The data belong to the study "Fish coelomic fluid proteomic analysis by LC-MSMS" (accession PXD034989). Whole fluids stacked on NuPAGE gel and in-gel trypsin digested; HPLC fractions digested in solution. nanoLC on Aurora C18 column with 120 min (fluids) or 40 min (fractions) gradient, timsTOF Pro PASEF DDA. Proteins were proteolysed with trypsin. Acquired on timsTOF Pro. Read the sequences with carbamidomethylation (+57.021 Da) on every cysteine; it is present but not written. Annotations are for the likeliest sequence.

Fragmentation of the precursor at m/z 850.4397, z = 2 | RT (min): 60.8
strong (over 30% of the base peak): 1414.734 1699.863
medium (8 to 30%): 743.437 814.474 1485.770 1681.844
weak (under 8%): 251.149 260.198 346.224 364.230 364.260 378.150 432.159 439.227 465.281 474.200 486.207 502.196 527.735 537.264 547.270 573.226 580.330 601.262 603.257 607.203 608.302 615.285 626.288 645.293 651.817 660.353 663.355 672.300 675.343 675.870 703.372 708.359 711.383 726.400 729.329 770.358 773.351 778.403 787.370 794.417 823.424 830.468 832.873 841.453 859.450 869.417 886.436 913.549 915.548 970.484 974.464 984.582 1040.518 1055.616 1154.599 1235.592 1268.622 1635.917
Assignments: 547.270 (y5); 660.353 (y6 +I); 859.450 (y8 +QA); 974.464 (y9 +D); 1235.592 (y11 +NF); 251.149 (b2 +HL); 364.230 (b3 +L); 465.281 (b4 +T); 726.400 (b6 +NF); 1040.518 (b9 +DQA); 1268.622 (b11 +ID); 346.224 (b3-H2O); 675.343 (b12-H2O^2); 1699.863 (parent)
Leading candidate: HLLTNFDQAIDVDAK (confidence 90%)
Elemental formula: C75H118N20O25
Precursor error: +4.2 ppm
Stretches of unproven order: H1-L2, N5-F6, Q8-A9, V12-K15
Probably mixed in: ITAPDM[Oxidation]AAVAGAANVAIK, 2+, precursor 850.45. Ions: 260.198 (y2); 645.293 (b6); 743.437 (y8); 814.474 (y9); 886.436 (b9); 913.549 (y10); 984.582 (y11); 1055.616 (y12); 1414.734 (y15); 1485.770 (y16)